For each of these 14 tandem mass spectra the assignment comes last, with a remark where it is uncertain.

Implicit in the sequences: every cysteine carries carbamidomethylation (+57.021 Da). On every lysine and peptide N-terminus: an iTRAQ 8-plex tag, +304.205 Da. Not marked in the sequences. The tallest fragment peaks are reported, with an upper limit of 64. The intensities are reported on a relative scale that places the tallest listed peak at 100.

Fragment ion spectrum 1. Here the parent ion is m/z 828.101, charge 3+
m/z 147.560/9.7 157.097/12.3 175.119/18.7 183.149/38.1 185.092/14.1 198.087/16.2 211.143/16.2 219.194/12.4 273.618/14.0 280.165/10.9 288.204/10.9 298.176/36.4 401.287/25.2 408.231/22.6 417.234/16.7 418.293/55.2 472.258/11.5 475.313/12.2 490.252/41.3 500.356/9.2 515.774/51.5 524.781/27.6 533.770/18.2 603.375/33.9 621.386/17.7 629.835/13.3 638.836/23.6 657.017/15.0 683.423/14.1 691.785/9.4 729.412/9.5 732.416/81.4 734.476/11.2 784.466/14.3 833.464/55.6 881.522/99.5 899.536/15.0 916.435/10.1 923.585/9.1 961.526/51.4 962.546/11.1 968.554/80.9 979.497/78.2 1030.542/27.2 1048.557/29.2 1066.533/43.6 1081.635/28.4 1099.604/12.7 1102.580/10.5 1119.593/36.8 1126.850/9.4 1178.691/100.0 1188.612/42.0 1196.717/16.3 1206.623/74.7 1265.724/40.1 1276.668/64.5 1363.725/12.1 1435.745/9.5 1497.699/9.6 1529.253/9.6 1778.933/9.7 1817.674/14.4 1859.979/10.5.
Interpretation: LGQETQSASPLSPTNS(ph)VLLR, 95%
Explained peaks:
m/z 157.097: internal-SP-CO
m/z 175.119: y1
m/z 183.149: internal-PL-CO
m/z 185.092: internal-SP
m/z 211.143: internal-PL
m/z 280.165: internal-SPL-H2O
m/z 288.204: y2
m/z 298.176: internal-SPL
m/z 401.287: y3
m/z 418.293: b1
m/z 475.313: b2
m/z 490.252: y8++
m/z 500.356: y4
m/z 533.770: y9++
m/z 603.375: b3
m/z 629.835: y11-H2O++
m/z 638.836: y11++
m/z 683.423: y6-H3PO4
m/z 732.416: b4
m/z 784.466: y7-H3PO4
m/z 833.464: b5
m/z 881.522: y8-H3PO4
m/z 961.526: b6
m/z 968.554: y9-H3PO4
m/z 979.497: y8
m/z 1030.542: b7-H2O
m/z 1048.557: b7
m/z 1066.533: y9
m/z 1081.635: y10-H3PO4
m/z 1102.580: b8-NH3
m/z 1119.593: b8
m/z 1178.691: y11-H3PO4
m/z 1188.612: b9-H2O
m/z 1206.623: b9
m/z 1265.724: y12-H3PO4
m/z 1276.668: y11

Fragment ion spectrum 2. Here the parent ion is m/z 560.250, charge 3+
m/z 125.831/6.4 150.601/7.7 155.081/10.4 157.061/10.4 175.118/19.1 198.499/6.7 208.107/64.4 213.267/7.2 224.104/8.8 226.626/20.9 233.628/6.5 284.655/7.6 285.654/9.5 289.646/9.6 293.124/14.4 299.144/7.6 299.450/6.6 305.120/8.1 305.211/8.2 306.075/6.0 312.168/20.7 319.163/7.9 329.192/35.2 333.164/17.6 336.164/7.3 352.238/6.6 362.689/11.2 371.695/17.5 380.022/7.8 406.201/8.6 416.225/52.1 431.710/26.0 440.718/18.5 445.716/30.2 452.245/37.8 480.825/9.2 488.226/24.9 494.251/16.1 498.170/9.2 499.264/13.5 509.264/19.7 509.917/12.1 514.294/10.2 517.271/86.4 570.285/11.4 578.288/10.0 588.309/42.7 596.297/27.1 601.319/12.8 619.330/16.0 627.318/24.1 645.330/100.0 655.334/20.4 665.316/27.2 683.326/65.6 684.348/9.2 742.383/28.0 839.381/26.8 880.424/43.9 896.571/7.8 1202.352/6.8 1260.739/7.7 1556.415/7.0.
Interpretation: M(ox)GSSSS(ph)PGATSPGR, 85% / M(ox)GSSS(ph)SPGATSPGR, 5% / M(ox)GSS(ph)SSPGATSPGR, 5%
The site of the modification is ambiguous.
Explained peaks (first sequence):
m/z 155.081: internal-PG
m/z 175.118: y1
m/z 285.654: y6-H2O++
m/z 305.211: whole tag
m/z 312.168: y3-NH3
m/z 329.192: y3
m/z 362.689: y8-H2O++
m/z 371.695: y8++
m/z 406.201: y9-H3PO4++
m/z 416.225: y4
m/z 452.245: b1
m/z 499.264: y5-H2O
m/z 509.264: b2
m/z 517.271: y5
m/z 578.288: b3-H2O
m/z 588.309: y6
m/z 596.297: b3
m/z 619.330: b4-CH4SO
m/z 627.318: y7-H2O
m/z 645.330: y7
m/z 655.334: a4
m/z 665.316: b4-H2O
m/z 683.326: b4
m/z 742.383: y8
m/z 839.381: b6-H3PO4

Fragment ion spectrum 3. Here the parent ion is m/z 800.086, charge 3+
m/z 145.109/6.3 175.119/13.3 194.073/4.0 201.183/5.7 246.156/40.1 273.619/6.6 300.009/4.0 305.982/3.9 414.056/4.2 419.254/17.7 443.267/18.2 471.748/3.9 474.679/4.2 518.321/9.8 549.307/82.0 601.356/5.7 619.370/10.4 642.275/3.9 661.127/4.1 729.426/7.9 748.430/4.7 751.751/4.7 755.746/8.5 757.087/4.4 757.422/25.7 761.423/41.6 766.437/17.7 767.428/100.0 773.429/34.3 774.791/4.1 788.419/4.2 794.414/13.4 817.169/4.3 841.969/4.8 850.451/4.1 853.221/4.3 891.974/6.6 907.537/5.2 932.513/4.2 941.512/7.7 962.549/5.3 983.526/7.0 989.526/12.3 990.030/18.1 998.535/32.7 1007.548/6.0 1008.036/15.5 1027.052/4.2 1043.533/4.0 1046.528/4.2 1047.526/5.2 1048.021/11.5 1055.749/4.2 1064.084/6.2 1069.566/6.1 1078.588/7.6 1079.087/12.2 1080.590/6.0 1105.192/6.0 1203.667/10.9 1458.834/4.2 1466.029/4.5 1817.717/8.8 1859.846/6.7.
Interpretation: NVTFPVAST(ph)PDRIIQEAR, 75% / NVTFPVAS(ph)TPDRIIQEAR, 25%
The site of the modification is ambiguous.
Explained peaks (first sequence):
m/z 175.119: y1
m/z 246.156: y2
m/z 419.254: b1
m/z 443.267: y7++
m/z 518.321: b2
m/z 549.307: y9++
m/z 601.356: b3-H2O
m/z 619.370: b3
m/z 729.426: y6
m/z 748.430: b4-H2O
m/z 766.437: b4
m/z 767.428: parent-H3PO4+++
m/z 794.414: parent-NH3+++
m/z 941.512: y17-H3PO4++
m/z 962.549: b6
m/z 983.526: y8-NH3
m/z 1080.590: y9-NH3
m/z 1203.667: b9-H3PO4

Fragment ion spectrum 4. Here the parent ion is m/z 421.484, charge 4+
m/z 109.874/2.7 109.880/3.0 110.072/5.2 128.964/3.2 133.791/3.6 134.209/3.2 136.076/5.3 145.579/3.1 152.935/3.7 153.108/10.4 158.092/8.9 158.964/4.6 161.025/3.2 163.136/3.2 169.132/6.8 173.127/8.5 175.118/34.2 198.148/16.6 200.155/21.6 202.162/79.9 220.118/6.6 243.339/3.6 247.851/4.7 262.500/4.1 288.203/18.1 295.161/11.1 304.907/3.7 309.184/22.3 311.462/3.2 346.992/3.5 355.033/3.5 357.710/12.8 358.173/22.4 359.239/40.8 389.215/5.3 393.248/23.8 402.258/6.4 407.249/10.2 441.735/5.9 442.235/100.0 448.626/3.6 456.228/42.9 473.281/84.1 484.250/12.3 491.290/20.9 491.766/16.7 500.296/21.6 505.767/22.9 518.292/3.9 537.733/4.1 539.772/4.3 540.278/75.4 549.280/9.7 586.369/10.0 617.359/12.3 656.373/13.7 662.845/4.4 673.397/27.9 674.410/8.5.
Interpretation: SRS(ph)PVVSLNAIR, 65% / S(ph)RSPVVSLNAIR, 35%
The site of the modification is ambiguous.
Explained peaks (first sequence):
m/z 158.092: y1-NH3
m/z 175.118: y1
m/z 288.203: y2
m/z 309.184: b3-H3PO4++
m/z 357.710: b4-H3PO4++
m/z 358.173: b3++
m/z 359.239: y3
m/z 407.249: b5-H3PO4++
m/z 456.228: b5++
m/z 473.281: y4
m/z 500.296: b7-H3PO4++
m/z 505.767: b6++
m/z 540.278: b7-H2O++
m/z 549.280: b7++
m/z 586.369: y5
m/z 617.359: b3-H3PO4
m/z 656.373: y6-NH3
m/z 662.845: b9++
m/z 673.397: y6
m/z 674.410: y6 13C

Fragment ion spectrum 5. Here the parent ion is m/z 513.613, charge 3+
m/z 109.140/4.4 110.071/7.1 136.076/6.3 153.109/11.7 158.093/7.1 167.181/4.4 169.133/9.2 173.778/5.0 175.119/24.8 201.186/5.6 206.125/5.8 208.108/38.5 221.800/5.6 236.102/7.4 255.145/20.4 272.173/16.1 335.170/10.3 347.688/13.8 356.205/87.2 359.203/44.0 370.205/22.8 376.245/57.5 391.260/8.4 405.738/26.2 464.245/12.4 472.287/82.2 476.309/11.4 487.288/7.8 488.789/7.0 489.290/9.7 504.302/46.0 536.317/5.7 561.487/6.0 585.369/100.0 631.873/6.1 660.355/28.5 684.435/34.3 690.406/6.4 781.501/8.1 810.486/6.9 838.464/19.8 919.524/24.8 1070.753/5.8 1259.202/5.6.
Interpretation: AQSS(ph)PVILSPR, 80% / AQS(ph)SPVILSPR, 20%
The site of the modification is ambiguous.
Explained peaks (first sequence):
m/z 158.093: y1-NH3
m/z 175.119: y1
m/z 255.145: y2-NH3
m/z 272.173: y2
m/z 359.203: y3
m/z 376.245: b1
m/z 391.260: y7++
m/z 472.287: y4
m/z 476.309: a2
m/z 487.288: b2-NH3
m/z 504.302: b2
m/z 585.369: y5
m/z 660.355: b4-H3PO4
m/z 684.435: y6
m/z 781.501: y7

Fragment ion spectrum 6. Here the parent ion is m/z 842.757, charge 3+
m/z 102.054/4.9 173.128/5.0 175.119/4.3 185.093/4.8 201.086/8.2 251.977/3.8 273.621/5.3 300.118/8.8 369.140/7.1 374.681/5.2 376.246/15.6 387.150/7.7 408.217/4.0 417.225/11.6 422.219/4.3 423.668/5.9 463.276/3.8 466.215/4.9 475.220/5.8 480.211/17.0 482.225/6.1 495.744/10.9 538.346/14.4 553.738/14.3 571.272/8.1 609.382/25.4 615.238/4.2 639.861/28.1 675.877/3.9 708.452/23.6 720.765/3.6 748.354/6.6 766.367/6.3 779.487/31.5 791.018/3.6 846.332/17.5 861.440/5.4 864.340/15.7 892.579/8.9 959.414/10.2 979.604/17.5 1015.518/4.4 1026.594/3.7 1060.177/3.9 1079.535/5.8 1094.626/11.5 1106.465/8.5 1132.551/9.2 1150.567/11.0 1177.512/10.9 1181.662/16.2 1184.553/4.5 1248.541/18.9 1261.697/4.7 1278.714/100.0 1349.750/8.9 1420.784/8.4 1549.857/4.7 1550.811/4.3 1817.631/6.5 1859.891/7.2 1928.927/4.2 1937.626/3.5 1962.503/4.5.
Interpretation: ASS(ph)M(ox)SIEAAPSDSLAVAHLIR, 80% / AS(ph)SM(ox)SIEAAPSDSLAVAHLIR, 10% / ASSM(ox)S(ph)IEAAPSDSLAVAHLIR, 10%
The site of the modification is ambiguous.
Explained peaks (first sequence):
m/z 102.054: Imm-E
m/z 175.119: y1
m/z 185.093: internal-PS
m/z 201.086: internal-EA
m/z 300.118: internal-PSD
m/z 376.246: b1
m/z 387.150: internal-PSDS
m/z 463.276: b2
m/z 538.346: y4
m/z 571.272: internal-PSDSLA
m/z 609.382: y5
m/z 639.861: y12++
m/z 708.452: y6
m/z 766.367: b5-H3PO4
m/z 779.487: y7
m/z 846.332: b5-H2O
m/z 864.340: b5
m/z 892.579: y8
m/z 959.414: b6-H2O
m/z 979.604: y9
m/z 1079.535: b8-H3PO4
m/z 1094.626: y10
m/z 1106.465: b7
m/z 1150.567: b9-H3PO4
m/z 1177.512: b8
m/z 1181.662: y11
m/z 1184.553: b9-CH4SO
m/z 1248.541: b9
m/z 1261.697: y12-NH3
m/z 1278.714: y12
m/z 1349.750: y13
m/z 1420.784: y14

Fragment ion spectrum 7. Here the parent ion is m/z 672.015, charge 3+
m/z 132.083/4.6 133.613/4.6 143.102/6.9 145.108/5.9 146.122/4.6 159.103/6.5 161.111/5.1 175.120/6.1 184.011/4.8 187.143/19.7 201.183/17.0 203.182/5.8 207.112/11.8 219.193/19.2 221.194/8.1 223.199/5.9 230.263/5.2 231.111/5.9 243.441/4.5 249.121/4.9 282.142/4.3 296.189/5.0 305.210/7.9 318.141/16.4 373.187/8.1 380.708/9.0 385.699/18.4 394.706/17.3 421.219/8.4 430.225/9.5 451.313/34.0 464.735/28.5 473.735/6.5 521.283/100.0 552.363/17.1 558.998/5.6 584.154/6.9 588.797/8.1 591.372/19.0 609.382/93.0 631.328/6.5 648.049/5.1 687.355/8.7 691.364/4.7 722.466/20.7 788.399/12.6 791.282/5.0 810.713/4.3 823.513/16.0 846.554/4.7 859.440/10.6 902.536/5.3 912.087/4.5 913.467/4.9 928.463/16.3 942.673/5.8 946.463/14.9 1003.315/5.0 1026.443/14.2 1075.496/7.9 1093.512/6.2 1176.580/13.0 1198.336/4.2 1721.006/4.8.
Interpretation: TDPS(ph)TASFTIGTK, 65% / TDPST(ph)ASFTIGTK, 35%
The site of the modification is ambiguous.
Explained peaks (first sequence):
m/z 231.111: internal-FT-H2O
m/z 249.121: internal-FT
m/z 296.189: y3-H2O++
m/z 305.210: whole tag
m/z 451.313: y1
m/z 521.283: b2
m/z 552.363: y2
m/z 591.372: y3-H2O
m/z 609.382: y3
m/z 687.355: b4-H3PO4
m/z 722.466: y4
m/z 788.399: b5-H3PO4
m/z 823.513: y5
m/z 859.440: b6-H3PO4
m/z 946.463: b7-H3PO4
m/z 1026.443: b7-H2O

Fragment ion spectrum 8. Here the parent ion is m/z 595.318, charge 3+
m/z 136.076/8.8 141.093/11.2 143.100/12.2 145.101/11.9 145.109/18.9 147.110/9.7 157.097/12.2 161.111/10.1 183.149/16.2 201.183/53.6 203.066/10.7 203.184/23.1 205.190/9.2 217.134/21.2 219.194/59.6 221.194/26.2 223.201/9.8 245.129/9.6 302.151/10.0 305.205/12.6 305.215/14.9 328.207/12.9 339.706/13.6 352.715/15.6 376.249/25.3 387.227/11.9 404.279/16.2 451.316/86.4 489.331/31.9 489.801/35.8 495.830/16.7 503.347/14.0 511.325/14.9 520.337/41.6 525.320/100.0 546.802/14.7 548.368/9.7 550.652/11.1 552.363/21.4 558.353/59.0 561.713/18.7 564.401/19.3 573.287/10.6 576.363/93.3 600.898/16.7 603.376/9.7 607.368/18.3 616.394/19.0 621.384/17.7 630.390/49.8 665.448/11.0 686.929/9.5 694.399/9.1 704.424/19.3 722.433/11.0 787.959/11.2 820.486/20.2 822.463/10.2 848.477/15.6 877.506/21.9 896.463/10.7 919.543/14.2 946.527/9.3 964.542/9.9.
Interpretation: ALSPFGSTS(ph)TK, 85% / ALSPFGST(ph)STK, 10%
The site of the modification is ambiguous.
Explained peaks (first sequence):
m/z 302.151: internal-PFG
m/z 305.215: whole tag
m/z 376.249: b1
m/z 451.316: y1
m/z 489.331: b2
m/z 548.368: a3
m/z 552.363: y2
m/z 558.353: b3-H2O
m/z 576.363: b3
m/z 621.384: y3-H3PO4
m/z 722.433: y4-H3PO4
m/z 820.486: b5
m/z 877.506: b6
m/z 946.527: b7-H2O
m/z 964.542: b7

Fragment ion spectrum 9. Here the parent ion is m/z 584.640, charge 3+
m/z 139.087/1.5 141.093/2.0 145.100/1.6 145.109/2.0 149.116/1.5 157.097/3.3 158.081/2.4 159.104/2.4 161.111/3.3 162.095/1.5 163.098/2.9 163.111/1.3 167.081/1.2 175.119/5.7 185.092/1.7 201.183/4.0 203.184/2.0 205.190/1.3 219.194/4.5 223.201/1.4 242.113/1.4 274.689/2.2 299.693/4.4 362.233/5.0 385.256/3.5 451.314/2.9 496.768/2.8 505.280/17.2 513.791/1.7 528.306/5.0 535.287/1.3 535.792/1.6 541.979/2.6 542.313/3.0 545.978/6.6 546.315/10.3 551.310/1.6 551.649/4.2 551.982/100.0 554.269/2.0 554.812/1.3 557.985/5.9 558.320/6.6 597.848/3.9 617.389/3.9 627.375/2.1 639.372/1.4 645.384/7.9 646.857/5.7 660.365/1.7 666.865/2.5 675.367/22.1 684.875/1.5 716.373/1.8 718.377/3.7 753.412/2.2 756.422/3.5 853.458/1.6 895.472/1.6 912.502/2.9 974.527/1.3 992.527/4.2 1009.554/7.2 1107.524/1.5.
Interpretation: GPSVPSTGS(ph)GRPLR, 40% / GPSVPS(ph)TGSGRPLR, 35% / GPSVPST(ph)GSGRPLR, 10%
The site of the modification is ambiguous.
Explained peaks (first sequence):
m/z 157.097: internal-PS-CO
m/z 167.081: internal-PS-H2O
m/z 175.119: y1
m/z 185.092: internal-PS
m/z 299.693: y5++
m/z 362.233: b1
m/z 385.256: y3
m/z 505.280: y10-H3PO4++
m/z 528.306: b3-H2O
m/z 546.315: b3
m/z 551.982: parent-H3PO4+++
m/z 554.269: y10++
m/z 554.812: y11-H3PO4++
m/z 617.389: a4
m/z 627.375: b4-H2O
m/z 645.384: b4
m/z 646.857: y13-H3PO4++
m/z 912.502: b7-H2O
m/z 1009.554: y10-H3PO4
m/z 1107.524: y10

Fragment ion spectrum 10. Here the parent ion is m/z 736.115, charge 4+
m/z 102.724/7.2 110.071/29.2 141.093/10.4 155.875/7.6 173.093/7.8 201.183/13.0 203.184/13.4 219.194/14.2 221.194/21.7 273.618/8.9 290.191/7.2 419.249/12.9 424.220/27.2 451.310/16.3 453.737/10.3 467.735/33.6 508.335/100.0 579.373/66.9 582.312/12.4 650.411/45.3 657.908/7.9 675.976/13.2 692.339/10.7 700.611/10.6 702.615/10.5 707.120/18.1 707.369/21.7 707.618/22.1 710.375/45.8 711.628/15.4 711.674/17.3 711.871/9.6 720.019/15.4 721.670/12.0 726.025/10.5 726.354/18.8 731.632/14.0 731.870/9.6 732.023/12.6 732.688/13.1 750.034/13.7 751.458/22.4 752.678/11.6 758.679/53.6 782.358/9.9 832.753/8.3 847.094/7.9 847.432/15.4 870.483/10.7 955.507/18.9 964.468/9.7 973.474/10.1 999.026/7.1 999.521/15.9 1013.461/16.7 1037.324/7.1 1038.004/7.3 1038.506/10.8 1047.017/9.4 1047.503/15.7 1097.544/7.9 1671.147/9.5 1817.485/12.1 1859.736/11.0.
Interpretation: NYQHSTS(ph)GNLRQDGTFTAAGK, 60% / NYQHST(ph)SGNLRQDGTFTAAGK, 20% / NYQHSTSGNLRQDGT(ph)FTAAGK, 10%
The site of the modification is ambiguous.
Explained peaks (first sequence):
m/z 110.071: Imm-H
m/z 173.093: internal-TA
m/z 290.191: y3++
m/z 419.249: b1
m/z 424.220: b4++
m/z 451.310: y1
m/z 467.735: b5++
m/z 508.335: y2
m/z 579.373: y3
m/z 582.312: b2
m/z 650.411: y4
m/z 710.375: b3
m/z 751.458: y5
m/z 847.432: b4
m/z 955.507: y16-H3PO4++
m/z 973.474: b15-H3PO4++
m/z 999.026: y17-H3PO4++
m/z 999.521: y17-H3PO4++ 13C
m/z 1013.461: b15-H2O++

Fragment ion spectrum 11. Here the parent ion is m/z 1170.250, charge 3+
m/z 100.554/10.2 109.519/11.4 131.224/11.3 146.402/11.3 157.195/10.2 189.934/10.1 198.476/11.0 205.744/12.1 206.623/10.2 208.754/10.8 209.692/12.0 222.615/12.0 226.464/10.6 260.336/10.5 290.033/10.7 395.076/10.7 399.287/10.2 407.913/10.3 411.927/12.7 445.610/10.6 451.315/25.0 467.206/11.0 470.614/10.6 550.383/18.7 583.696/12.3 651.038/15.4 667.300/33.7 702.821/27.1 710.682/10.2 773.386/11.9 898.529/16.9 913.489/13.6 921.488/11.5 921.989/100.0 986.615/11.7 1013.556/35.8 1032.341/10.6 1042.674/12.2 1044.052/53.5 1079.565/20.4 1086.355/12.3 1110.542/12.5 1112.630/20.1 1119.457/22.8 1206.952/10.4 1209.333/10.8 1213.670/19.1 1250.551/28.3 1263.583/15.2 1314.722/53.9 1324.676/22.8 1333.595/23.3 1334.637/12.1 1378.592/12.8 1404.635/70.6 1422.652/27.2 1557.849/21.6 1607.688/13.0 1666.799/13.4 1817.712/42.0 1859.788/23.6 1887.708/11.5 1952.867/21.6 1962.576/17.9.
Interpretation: no confident match

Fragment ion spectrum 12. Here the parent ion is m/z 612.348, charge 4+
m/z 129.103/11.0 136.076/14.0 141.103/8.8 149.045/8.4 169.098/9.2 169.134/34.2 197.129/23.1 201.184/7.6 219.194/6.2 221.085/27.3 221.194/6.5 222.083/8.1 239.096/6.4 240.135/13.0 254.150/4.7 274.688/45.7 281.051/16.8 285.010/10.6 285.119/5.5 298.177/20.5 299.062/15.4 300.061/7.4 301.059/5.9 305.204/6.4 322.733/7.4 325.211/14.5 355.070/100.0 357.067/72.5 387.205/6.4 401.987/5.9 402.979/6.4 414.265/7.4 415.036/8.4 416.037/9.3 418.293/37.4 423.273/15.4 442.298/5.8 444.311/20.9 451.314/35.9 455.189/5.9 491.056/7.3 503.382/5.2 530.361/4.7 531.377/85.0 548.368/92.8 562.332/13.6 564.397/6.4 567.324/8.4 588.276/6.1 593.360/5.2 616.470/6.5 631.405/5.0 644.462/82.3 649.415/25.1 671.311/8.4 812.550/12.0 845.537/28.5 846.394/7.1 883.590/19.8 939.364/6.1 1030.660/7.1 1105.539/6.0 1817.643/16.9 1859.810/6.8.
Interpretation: not identified

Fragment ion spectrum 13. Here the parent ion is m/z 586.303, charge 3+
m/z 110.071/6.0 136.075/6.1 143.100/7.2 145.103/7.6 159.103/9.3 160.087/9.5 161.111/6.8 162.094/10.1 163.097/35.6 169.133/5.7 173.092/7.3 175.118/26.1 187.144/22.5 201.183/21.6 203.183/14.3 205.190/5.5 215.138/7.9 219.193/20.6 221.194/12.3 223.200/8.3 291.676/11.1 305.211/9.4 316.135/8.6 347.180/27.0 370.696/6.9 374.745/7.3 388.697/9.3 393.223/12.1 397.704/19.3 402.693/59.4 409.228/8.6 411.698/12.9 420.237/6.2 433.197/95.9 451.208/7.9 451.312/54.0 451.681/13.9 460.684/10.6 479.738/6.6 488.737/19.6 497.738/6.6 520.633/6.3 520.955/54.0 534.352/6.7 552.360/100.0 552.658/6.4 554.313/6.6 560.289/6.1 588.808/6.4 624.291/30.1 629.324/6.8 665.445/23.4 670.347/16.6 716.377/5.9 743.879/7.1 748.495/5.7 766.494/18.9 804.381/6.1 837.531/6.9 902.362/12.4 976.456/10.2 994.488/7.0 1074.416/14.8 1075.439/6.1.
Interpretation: SM(ox)S(ph)P(ox)TATLTK, 85% / S(ph)M(ox)SP(ox)TATLTK, 15%
The site of the modification is ambiguous.
Explained peaks (first sequence):
m/z 305.211: whole tag
m/z 374.745: y4-H2O++
m/z 451.312: y1
m/z 534.352: y2-H2O
m/z 552.360: y2
m/z 665.445: y3
m/z 766.494: y4
m/z 837.531: y5
m/z 902.362: b5-H2O
m/z 994.488: b7-H3PO4

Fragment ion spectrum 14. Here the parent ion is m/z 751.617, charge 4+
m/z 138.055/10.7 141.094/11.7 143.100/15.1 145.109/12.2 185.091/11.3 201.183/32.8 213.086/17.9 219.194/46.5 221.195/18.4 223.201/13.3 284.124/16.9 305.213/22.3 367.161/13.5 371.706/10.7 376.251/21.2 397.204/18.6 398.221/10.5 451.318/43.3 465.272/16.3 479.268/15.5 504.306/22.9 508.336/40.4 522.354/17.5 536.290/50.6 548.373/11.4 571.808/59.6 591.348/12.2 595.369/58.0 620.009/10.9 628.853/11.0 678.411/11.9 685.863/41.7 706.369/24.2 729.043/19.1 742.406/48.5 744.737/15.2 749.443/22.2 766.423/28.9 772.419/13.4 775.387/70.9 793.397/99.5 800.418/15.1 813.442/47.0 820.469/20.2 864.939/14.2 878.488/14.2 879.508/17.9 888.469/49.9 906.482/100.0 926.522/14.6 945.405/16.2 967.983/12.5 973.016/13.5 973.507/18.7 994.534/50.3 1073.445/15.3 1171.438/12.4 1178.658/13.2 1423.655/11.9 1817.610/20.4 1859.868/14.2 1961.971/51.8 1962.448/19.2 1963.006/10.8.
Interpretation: no confident match

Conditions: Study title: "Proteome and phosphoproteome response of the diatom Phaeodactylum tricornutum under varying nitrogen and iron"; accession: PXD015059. The sample was sourced from Phaeodactylum tricornutum. Measurements were performed with LTQ Orbitrap Velos as the instrument.